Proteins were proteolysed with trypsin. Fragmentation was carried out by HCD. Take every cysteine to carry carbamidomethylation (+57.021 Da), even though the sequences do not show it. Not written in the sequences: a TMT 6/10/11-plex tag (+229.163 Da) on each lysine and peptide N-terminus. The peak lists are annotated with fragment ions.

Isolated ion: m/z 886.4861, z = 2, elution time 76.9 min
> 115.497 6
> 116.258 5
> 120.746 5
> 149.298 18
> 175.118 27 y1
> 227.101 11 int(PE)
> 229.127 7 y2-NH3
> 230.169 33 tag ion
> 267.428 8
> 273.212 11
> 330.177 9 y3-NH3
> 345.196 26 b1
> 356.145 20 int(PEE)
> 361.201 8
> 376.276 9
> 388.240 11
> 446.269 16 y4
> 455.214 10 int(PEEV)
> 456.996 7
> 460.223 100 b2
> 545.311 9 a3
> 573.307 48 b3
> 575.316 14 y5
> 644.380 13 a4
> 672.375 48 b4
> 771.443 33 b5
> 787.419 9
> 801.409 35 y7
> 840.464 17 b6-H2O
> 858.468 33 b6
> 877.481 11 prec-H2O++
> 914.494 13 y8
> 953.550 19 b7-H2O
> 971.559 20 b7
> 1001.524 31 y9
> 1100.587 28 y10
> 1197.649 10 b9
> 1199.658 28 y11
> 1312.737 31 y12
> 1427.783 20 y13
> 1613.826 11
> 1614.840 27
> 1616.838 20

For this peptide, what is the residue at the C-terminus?
Arginine, R.

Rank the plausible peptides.
DDLVVSLPEEVTAR [0.99]

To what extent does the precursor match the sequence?
Referenced to the computed m/z of 886.4856, the error is +0.6 ppm.

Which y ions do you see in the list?
y1, y4, y5, y7, y8, y9, y10, y11, y12 and y13.